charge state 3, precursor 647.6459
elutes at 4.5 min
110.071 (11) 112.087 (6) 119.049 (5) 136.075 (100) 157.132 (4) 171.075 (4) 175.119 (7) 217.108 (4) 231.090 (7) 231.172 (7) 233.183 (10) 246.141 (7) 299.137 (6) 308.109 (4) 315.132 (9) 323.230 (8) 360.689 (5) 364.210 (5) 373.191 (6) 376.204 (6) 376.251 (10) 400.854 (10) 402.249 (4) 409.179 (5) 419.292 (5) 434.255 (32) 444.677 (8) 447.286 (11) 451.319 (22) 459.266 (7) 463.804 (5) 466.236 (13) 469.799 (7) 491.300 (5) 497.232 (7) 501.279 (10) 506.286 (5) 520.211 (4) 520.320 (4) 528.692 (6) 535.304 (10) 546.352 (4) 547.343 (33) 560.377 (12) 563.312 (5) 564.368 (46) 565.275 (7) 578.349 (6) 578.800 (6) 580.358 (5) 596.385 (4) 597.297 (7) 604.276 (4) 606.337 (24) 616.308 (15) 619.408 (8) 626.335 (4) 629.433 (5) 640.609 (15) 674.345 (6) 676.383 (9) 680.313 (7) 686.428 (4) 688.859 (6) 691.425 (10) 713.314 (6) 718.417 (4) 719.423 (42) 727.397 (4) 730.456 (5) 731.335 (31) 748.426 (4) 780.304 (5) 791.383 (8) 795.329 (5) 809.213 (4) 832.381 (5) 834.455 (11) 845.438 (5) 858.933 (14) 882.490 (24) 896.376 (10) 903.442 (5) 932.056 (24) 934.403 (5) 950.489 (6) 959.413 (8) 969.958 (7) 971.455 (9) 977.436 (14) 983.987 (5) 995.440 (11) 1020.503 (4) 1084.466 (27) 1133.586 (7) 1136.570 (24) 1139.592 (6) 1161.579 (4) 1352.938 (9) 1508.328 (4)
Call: [TMTpro]-TEALYYTDDTAM[Oxidation]AR (high, 99%)
Modifications: a TMTpro tag on the N-terminus and oxidation on M12
Matched intensity: 31%
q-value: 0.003
From protein: ADP-ribosylhydrolase ARH3 (ADPRS, Q9NX46)
Protein positions: 70-83
Order taken from the database: T1-E2, T10-A13
Labelled peaks: imm(Y) = 136.075, b4 = 719.423, y7-CH4SO = 731.335, b3 = 606.337, b5 = 882.490, y6-CH4SO = 616.308, y9-CH4SO = 995.440, b2 = 535.304, a4 = 691.425, y5-CH4SO = 501.279, y8 = 896.376, y5 = 565.275, y1 = 175.119, a3 = 578.349, imm(R-NH3) = 112.087, y7 = 795.329, y8-CH4SO = 832.381

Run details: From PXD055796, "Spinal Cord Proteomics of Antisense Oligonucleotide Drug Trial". Organism of origin: Homo sapiens. Sample details: run type: fraction series; material: spinal cord tissue; extract: high-pH reversed-phase peptide fraction; fraction: 49. The proteins were cleaved with trypsin. The spectra come from Orbitrap Astral, and fragmentation was by HCD.